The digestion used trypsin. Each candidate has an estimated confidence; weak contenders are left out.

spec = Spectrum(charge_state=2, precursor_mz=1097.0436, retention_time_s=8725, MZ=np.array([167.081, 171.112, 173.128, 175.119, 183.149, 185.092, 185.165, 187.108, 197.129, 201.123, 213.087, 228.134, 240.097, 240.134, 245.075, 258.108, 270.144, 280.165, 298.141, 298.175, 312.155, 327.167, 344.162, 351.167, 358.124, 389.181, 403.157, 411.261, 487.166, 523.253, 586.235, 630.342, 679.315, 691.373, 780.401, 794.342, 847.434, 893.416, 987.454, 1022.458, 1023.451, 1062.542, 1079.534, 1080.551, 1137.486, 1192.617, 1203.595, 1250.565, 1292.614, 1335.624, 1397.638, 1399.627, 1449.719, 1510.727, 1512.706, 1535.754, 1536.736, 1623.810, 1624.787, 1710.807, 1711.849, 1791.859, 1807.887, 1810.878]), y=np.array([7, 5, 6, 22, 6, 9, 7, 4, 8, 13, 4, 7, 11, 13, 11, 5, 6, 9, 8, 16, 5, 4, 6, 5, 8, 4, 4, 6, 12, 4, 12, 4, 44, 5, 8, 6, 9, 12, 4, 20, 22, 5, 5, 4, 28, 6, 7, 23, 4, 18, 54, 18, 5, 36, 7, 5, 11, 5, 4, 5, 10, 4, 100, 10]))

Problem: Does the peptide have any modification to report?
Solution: Yes, it is modified: carbamidomethylation on C16.

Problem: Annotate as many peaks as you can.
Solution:
mz,ion
167.081,internal-PS-H2O
173.128,internal-SI-CO
175.119,y1
185.092,internal-PS
201.123,internal-SI
240.097,b2-H2O
245.075,internal-DE
258.108,b2
280.165,internal-PSI-H2O
298.175,internal-PSI
411.261,internal-PSII
679.315,y6
691.373,b12-H2O^2
794.342,y7
893.416,y8
1022.458,y9
1137.486,y10
1250.565,y11
1397.638,y12
1510.727,y13
1623.810,y14
1807.887,y16

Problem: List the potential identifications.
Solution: {"EQKPSIIFIDEVDSLC[Carbamidomethyl]GSR": "firm, 99%"}

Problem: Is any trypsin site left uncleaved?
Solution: No, none.